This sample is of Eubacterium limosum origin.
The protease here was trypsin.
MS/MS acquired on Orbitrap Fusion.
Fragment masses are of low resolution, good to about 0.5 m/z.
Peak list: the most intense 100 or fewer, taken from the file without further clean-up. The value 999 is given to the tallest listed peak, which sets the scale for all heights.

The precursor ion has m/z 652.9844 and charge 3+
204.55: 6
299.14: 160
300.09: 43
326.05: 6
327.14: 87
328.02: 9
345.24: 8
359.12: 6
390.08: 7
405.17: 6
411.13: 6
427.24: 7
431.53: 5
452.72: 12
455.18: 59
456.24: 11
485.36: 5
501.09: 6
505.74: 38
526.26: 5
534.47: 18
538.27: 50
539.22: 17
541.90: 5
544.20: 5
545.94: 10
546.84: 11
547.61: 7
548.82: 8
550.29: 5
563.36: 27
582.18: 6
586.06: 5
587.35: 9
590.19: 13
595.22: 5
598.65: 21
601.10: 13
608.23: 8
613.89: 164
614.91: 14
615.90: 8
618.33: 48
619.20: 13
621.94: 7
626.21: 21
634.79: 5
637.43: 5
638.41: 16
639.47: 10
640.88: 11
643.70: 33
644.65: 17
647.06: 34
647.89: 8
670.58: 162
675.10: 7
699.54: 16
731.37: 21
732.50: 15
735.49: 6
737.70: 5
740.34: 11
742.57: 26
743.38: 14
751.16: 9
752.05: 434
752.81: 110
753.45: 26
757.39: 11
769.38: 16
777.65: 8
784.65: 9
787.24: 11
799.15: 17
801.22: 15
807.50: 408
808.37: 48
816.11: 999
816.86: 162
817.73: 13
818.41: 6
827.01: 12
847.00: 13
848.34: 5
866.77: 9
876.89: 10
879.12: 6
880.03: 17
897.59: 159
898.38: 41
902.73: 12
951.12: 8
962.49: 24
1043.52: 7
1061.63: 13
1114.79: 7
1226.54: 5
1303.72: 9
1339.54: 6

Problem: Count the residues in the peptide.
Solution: The peptide is 15 residues long.

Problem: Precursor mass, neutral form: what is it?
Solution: Subtract 1.00728 from the m/z and multiply the result by 3: 1955.931 Da.

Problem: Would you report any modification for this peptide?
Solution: No, none to report.

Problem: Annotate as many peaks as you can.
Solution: 299.14 a2, 327.14 b2, 455.18 b3, 456.24 b3 13C, 505.74 y8^2+, 563.36 y9^2+, 598.65 y14^3+, 613.89 y10^2+, 618.33 b4, 619.20 b4 13C, 647.06 precursor-H2O^3+, 670.58 y11^2+, 731.37 b5, 752.05 y12^2+, 816.11 y13^2+, 897.59 y14^2+ or y7

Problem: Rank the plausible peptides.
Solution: YYQYLTDLQDQHIEK
P(correct): 99%
Alternatives: none

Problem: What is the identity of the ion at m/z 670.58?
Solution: m/z 670.58 = y11^2+; the last 11 residues (LTDLQDQHIEK), charge 2+.